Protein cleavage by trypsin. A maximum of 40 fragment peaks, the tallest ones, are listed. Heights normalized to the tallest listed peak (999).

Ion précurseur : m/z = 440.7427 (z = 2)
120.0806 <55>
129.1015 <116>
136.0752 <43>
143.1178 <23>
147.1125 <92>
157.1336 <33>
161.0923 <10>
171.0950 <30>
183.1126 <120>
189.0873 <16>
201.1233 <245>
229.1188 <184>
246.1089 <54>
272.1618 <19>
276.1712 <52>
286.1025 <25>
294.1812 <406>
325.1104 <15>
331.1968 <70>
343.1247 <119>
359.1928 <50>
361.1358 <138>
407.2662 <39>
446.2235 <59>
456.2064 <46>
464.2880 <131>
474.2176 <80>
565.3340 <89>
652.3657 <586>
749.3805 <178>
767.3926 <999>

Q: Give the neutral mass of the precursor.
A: 879.471 Da. Working: subtract the proton mass 1.00728 from the m/z, then multiply by 2.

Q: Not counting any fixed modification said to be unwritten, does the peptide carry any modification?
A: None.

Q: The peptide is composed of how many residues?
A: 8 residues long.

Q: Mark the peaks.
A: {"y1 +K": 147.1125, "y2 +F": 294.1812, "y3 +I": 407.2662, "y4 +G": 464.2880, "y5 +T": 565.3340, "y6 +S": 652.3657, "y7 +D": 767.3926, "b2 +ID": 229.1188, "b5 +STG": 474.2176, "y1-H2O": 129.1015, "y2-H2O": 276.1712, "y7-H2O": 749.3805, "b5-H2O": 456.2064, "a2": 201.1233, "a5": 446.2235, "ST-CO internal": 161.0923, "ST internal": 189.0873, "STG internal": 246.1089, "TGI internal": 272.1618, "STGI internal": 359.1928, "DSTG internal": 361.1358, "F immonium": 120.0806}

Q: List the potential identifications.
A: IDSTGIFK
Reliability: very strong
Next best: none

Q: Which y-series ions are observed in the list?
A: y1, y2, y3, y4, y5, y6 and y7.

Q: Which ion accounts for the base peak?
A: That peak, m/z 767.3926, is y7: the last 7 residues (DSTGIFK), charge 1+.